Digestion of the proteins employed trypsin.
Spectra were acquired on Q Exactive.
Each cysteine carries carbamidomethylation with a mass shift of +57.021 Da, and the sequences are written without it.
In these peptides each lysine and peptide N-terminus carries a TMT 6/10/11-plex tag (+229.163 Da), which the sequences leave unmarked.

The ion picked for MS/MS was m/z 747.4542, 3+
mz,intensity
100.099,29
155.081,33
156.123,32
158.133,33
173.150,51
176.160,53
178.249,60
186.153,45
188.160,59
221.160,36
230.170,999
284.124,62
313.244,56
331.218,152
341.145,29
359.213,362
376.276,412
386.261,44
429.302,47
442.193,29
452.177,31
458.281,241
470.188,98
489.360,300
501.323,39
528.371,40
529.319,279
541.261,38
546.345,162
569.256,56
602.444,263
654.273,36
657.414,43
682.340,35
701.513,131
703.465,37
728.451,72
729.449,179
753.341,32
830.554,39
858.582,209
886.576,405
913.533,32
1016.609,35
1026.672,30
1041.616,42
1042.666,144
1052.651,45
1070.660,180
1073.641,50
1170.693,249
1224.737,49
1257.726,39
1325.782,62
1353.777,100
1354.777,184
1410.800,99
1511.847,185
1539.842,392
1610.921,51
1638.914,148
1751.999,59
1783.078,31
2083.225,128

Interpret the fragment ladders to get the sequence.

The precursor, m/z 747.4542 with charge state 3+, has neutral mass 2239.341 Da.

In the y series, reading runs from the C-terminus and begins at water plus a proton (19.018):
y1 376.276: +357.258 = K(+229.16)
y2 489.360: +113.084 = L/I
y3 602.444: +113.084 = L/I
y4 701.513: +99.069 = V
y5 830.554: +129.041 = E
y ion 1073.641: +243.087 = a gap, perhaps D + Q, or E + N, or G + W
y ion 1170.693: +97.052 = P
y ion 1257.726: +87.033 = S
y ion 1354.777: +97.051 = P
y ion 1783.078: +428.301 = a gap, perhaps A + K(+229.16)
Step from the final y ion to the whole peptide (MH+): 457.27 = a gap, perhaps D + L/I, or E + V, or M + P, after taking off the terminal +229.16

The b series is read from the N-terminus and starts from a proton (1.007):
b1 359.213: +358.206 = E with the terminal +229.16
b2 458.281: +99.068 = V
b3 529.319: +71.038 = A
b4 886.576: +357.257 = K(+229.16)
b6 1070.660: +184.084 = a gap, perhaps P + S
b8 1224.737: +154.077 = a gap, perhaps G + P
b9 1353.777: +129.040 = E
b10 1410.800: +57.023 = G
b11 1539.842: +129.042 = E
b12 1638.914: +99.072 = V
b13 1751.999: +113.085 = L/I
Last b ion to MH+ minus water: 470.34 = a gap, perhaps K(+229.16) + L/I

The complement of y 1073.641 lies 57.02 from b 1224.737: G

The peptide matched here is EVAKPSPGEGEVLLK; its mass is calculated as 2239.340 Da. Caveat: nothing in these steps tells L from I.

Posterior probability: 99%
Peaks accounted for:
m/z 155.081: int(PG)
m/z 230.170: intact tag
m/z 284.124: int(PGE)
m/z 331.218: a1
m/z 341.145: int(PGEG)
m/z 359.213: b1
m/z 376.276: y1
m/z 429.302: int(AK)
m/z 458.281: b2
m/z 470.188: int(PGEGE)
m/z 489.360: y2
m/z 501.323: a3
m/z 528.371: int(VAK)
m/z 529.319: b3
m/z 569.256: int(PGEGEV)
m/z 602.444: y3
m/z 701.513: y4
m/z 830.554: y5
m/z 858.582: a4
m/z 886.576: b4
m/z 1042.666: a6
m/z 1052.651: b6-H2O
m/z 1070.660: b6
m/z 1073.641: y8
m/z 1170.693: y9
m/z 1224.737: b8
m/z 1257.726: y10
m/z 1325.782: a9
m/z 1353.777: b9
m/z 1354.777: y11
m/z 1410.800: b10
m/z 1511.847: a11
m/z 1539.842: b11
m/z 1610.921: a12
m/z 1638.914: b12
m/z 1751.999: b13
m/z 1783.078: y13